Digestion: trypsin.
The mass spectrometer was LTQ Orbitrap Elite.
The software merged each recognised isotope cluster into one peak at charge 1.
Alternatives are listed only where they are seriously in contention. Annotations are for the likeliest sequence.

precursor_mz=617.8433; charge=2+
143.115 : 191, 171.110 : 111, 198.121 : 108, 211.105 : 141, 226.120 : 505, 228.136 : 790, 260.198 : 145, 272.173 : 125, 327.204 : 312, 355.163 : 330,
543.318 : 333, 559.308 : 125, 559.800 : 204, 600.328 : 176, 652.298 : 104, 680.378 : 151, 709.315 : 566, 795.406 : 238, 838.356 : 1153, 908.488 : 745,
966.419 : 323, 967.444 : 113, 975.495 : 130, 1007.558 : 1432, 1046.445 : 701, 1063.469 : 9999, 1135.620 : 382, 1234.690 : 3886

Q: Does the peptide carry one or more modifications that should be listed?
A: The answer is no.

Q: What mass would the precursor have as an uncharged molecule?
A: 1233.672 Da; that is (m/z − 1.00728) times 2.

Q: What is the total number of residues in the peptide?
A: Length: 11 residues.

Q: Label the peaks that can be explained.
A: y2 260.20; y5 543.32; y6 680.38; y7 795.41; y8 908.49; y9 1007.56; y10 1135.62; b2 228.14; b3 327.20; b9 975.50; y10-H2O(2+) 559.31; y10-NH3(2+) 559.80; prec 1234.69

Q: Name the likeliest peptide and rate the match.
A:
1. VQVLDHPGELK (99%)

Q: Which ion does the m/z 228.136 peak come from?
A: The peak at m/z 228.136 comes from b2, that is, the first 2 residues (VQ), charge 1+.